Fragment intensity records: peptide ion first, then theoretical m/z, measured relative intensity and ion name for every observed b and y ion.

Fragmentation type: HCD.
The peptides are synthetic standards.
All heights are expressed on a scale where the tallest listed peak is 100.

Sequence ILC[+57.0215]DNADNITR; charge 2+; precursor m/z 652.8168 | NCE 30
175.12 5 y1
227.18 21 b2
276.17 11 y2
387.21 6 b3
389.25 5 y3
502.23 2 b4
503.29 15 y4
539.73 33 y9++
596.27 11 y10++
618.32 19 y5
689.36 15 y6
803.40 27 y7
918.43 46 y8
1078.46 100 y9
1191.54 10 y10

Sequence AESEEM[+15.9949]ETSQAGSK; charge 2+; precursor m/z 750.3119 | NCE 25
147.11 5 y1
201.09 25 b2
234.14 7 y2
288.12 10 b3
291.17 29 y3
362.20 22 y4
417.16 9 b4
477.71 2 y9++
490.26 9 y5
542.23 10 y10++
546.20 10 b5
577.29 27 y6
606.76 6 y11++
650.27 100 y12++
678.34 31 y7
693.24 8 b6
714.79 8 y13++
807.38 30 y8
822.28 10 b7
923.33 8 b8
954.42 36 y9
1010.36 3 b9
1083.46 29 y10
1138.42 5 b10
1209.46 9 b11
1212.50 10 y11
1266.48 2 b12
1299.54 20 y12
1353.51 2 b13

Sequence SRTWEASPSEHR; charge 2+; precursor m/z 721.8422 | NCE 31
175.12 71 y1
244.14 14 b2
312.18 100 y2
600.28 4 y10++
625.31 17 y5
634.79 11 b11++
660.31 21 b5
678.33 4 y11++
712.34 35 y6
783.37 43 y7
818.38 12 b7
912.42 18 y8
1002.46 6 b9
1098.50 12 y9
1131.51 83 b10
1199.54 28 y10
1268.57 50 b11

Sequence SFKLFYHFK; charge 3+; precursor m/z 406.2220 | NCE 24
147.11 15 y1
216.12 10 y3++
235.11 17 b2
294.18 30 y2
297.66 7 y4++
363.20 5 b3
371.19 11 y5++
427.73 23 y6++
431.24 39 y3
462.24 9 b7++
476.29 16 b4
491.78 100 y7++
535.78 2 b8++
565.31 27 y8++
594.30 33 y4
623.36 19 b5
741.37 40 y5
786.42 8 b6
854.46 37 y6

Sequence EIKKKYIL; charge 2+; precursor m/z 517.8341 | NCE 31
132.10 55 y1
243.13 21 b2
245.19 48 y2
250.17 3 b4++
395.74 14 b6++
396.77 52 y6++
452.29 100 b7++
453.31 62 y7++
499.32 7 b4
536.34 34 y4
627.42 10 b5
664.44 59 y5
790.48 24 b6
792.53 83 y6
903.57 21 b7

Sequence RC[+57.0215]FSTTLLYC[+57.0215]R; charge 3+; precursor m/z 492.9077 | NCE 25
175.12 6 y1
249.61 5 y3++
276.12 2 b4++
306.15 12 y4++
317.14 1 b2
335.15 12 y2
362.69 4 y5++
377.17 1 b6++
433.71 2 b7++
464.21 4 b3
498.21 100 y3
551.24 6 b4
571.79 9 b9++
611.30 88 y4
652.29 13 b5
724.38 27 y5
753.33 44 b6
825.43 7 y6
866.42 34 b7
979.50 3 b8

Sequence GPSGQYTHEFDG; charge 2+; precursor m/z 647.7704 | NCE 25
155.08 29 b2
191.07 21 y2
242.11 29 b3
299.14 8 b4
338.13 13 y3
414.69 4 b8++
427.19 14 b5
467.18 5 y4
479.21 29 b9++
498.71 1 y8++
527.22 1 y9++
552.74 34 b10++
570.73 4 y10++
590.26 8 b6
604.24 22 y5
610.25 100 b11++
619.26 34 y11++
691.30 5 b7
705.28 23 y6
828.36 14 b8
868.35 40 y7
957.41 21 b9
996.41 9 y8
1053.43 35 y9
1104.47 14 b10
1140.46 47 y10

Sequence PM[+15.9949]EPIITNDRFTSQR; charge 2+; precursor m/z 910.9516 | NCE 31
175.12 23 y1
245.10 13 b2
374.14 19 b3
390.21 4 y3
491.26 2 y4
512.25 2 y8++
584.27 4 b5
619.32 5 y10++
638.33 8 y5
697.36 5 b6
724.39 100 y12++
788.91 14 y13++
794.43 33 y6
862.43 6 y14++
909.45 3 y7
1027.48 8 b9
1124.54 4 y9
1447.77 3 y12
1646.78 6 b14